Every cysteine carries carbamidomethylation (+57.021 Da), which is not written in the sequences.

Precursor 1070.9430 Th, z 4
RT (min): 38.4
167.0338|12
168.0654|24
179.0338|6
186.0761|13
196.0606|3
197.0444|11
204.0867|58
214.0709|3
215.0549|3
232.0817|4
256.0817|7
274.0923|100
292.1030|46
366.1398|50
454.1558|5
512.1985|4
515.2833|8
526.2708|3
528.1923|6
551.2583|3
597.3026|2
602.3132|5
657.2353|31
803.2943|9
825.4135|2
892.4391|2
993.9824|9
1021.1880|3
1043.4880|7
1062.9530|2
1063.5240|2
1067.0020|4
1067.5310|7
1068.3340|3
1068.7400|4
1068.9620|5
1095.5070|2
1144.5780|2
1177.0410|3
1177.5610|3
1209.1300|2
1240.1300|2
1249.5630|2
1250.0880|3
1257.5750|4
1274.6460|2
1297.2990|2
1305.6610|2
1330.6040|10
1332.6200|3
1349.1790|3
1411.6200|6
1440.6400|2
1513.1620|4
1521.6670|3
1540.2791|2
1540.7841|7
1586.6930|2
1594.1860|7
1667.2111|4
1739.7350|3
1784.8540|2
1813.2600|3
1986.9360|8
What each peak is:
ox HexNAc 204.09
ox HexHexNAc 366.14
ox HexNAc-2H2O 168.07
ox HexNAc-H2O 186.08
Y1++ 993.98
Y1 1986.94
y9 1043.49
ox Hex2HexNAc 528.19
Y1+Fuc++ 1067.00
Y4++ 1257.58
ox HexHexNAcFuc 512.20
y4 526.27
Y2++ 1095.51
Y0++ 892.44
y7 825.41
y5 597.30
Best hit: ALSQQNVSMDLATFMK carrying about 2497 Da of N-glycan of unsettled composition
ID confidence: 90%
Close rivals: none
Neutral mass: 4279.743 Da

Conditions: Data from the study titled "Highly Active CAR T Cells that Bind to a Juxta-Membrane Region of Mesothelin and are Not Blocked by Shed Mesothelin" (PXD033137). Material from Homo sapiens was analysed. Sample details: extract: anti-MSLN affinity-purified shed MSLN, trypsin digest; fraction: fraction 5. The peptides result from digestion with trypsin. The instrument was Orbitrap Fusion.